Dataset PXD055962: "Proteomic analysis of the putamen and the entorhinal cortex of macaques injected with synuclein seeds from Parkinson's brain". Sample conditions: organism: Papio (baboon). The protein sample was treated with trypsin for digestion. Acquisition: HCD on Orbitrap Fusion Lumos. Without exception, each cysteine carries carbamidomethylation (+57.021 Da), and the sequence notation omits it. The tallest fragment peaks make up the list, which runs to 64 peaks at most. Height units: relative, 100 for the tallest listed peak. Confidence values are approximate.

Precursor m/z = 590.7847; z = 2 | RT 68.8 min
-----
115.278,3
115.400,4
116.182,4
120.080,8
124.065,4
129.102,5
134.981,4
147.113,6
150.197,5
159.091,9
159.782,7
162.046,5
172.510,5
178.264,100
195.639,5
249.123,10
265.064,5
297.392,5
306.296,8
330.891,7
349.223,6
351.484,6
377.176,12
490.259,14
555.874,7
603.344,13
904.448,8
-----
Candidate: EFDWLISDR, 99%
Monoisotopic mass: 1179.5560 Da
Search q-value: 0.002
From protein: BMP/retinoic acid-inducible neural-specific protein 1 (BRINP1, A0A2I3MDE3)
Location: 37-45
Stretches of unproven order: E1-F2, D3-W4, S7-R9
Annotated peaks: 120.08: imm. F | 159.09: imm. W | 249.12: a_2 | 377.18: y_3 | 490.26: y_4 | 603.34: y_5 | 904.45: y_7